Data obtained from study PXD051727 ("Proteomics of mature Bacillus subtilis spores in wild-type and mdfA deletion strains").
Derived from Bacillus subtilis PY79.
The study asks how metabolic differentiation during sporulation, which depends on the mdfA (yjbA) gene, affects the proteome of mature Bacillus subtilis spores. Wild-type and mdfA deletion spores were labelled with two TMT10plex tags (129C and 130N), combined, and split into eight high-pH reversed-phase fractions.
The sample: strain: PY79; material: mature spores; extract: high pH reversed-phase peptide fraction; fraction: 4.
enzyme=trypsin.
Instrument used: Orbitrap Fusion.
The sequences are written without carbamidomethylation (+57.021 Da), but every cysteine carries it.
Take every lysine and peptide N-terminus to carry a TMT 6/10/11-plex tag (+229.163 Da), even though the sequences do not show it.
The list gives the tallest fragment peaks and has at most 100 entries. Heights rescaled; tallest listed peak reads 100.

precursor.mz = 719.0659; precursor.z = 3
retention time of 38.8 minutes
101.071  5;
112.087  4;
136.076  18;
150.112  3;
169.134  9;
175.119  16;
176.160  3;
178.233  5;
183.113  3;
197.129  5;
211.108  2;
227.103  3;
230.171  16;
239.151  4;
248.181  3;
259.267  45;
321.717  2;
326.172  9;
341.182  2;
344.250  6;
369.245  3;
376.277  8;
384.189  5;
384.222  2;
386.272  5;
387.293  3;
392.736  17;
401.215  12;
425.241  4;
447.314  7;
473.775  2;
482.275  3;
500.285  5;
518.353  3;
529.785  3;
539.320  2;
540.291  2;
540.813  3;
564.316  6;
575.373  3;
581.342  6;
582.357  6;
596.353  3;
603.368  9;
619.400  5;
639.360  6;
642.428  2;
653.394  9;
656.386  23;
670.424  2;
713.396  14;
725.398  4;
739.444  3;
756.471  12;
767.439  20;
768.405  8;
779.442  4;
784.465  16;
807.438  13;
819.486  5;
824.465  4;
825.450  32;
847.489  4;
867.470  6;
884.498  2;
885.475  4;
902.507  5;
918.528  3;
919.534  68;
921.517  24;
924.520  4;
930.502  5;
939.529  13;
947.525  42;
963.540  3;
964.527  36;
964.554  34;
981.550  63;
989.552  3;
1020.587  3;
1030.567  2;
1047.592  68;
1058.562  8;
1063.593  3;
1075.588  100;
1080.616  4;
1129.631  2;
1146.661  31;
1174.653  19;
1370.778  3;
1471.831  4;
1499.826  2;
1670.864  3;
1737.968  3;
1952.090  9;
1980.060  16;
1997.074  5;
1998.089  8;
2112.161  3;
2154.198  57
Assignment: RVGGANYQVPVEVRPER [very high, 99%]
PTMs: only the fixed ones
Molecular formula: C91[13C]4H156N29[15N]O27
Theoretical neutral mass: 2154.1861 Da
Mass error: -4.7 ppm
Explained intensity: 65%
Bond coverage: 12 of 16
Observed mass: 2154.176 Da
Peak annotations: y1 (175.119), y3 (401.215), y5 (656.386), y7 (884.498), y8 (981.550), y9 (1080.616), y9++ (540.813), y15 (1670.864), y16++ (885.475), b1 (386.272), b5 (670.424), b6 (784.465), b6++ (392.736), b7 (947.525), b8 (1075.588), b9 (1174.653), b11 (1370.778), b12 (1499.826), y3-NH3 (384.189), y4-NH3 (540.291), y5-NH3 (639.360), y6-NH3 (768.405), y7-NH3 (867.470), y8-H2O (963.540), y8-NH3 (964.527), y8-H2O++ (482.275), y9-NH3 (1063.593), b4-NH3 (582.357), b5-NH3 (653.394), b6-NH3 (767.439), b6-NH3++ (384.222), b7-NH3 (930.502), b8-NH3 (1058.562), b8-NH3++ (529.785), b14-NH3 (1737.968), a5 (642.428), a6 (756.471), a7 (919.534), a8 (1047.592), a9 (1146.661), a12 (1471.831), p-NH3+++ (713.396), internal-VP-CO (169.134), internal-VP (197.129), internal-PE (227.103), internal-PVE (326.172), internal-VPVE (425.241), internal-PVEVR (581.342), imm Q (101.071), imm R-NH3 (112.087), imm Y (136.076), tag ion (230.171)